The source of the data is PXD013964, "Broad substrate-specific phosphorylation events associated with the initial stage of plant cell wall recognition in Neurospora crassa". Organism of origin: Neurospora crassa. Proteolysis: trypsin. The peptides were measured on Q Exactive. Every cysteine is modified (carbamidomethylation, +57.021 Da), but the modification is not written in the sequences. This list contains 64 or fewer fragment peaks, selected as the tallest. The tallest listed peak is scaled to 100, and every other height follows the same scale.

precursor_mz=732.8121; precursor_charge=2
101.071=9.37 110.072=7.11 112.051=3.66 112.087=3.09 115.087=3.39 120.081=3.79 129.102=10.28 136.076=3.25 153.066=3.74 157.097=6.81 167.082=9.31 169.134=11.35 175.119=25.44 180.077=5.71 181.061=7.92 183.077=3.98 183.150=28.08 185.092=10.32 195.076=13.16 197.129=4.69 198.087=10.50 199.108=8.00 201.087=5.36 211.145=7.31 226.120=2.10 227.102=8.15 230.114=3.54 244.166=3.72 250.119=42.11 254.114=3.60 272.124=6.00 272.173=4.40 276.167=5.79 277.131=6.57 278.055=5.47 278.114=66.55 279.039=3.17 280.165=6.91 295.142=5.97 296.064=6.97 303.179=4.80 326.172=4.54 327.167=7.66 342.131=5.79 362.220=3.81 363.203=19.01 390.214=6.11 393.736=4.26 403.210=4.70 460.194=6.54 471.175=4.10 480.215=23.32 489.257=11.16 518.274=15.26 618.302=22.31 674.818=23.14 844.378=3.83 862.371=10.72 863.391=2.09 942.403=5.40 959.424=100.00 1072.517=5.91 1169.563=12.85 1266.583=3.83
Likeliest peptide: QS[Phospho]PLPEDEWQR [firm, 99%]
PTMs: phosphorylation on S2
Calculated monoisotopic mass: 1463.6082 Da
Precursor mass error: +1.0 ppm
Explained intensity: 40%
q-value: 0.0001
Protein match: Eukaryotic translation initiation factor 3 subunit H (eif3h, Q7S9Y9)
Protein positions: 301-311
Organism: Neurospora crassa
Stretches of unproven order: Q1-S2, E6-D7
Peak annotations: 101.071 a1; 112.087 imm R-17; 175.119 y1; 198.087 b2-98; 278.055 b2-18; 279.039 b2-17; 295.142 b3-98; 296.064 b2; 303.179 y2; 342.131 internal-PED; 471.175 internal-PEDE; 480.215 y7^2; 489.257 y3; 618.302 y4; 862.371 y6; 942.403 y7-17; 959.424 y7; 1072.517 y8; 1169.563 y9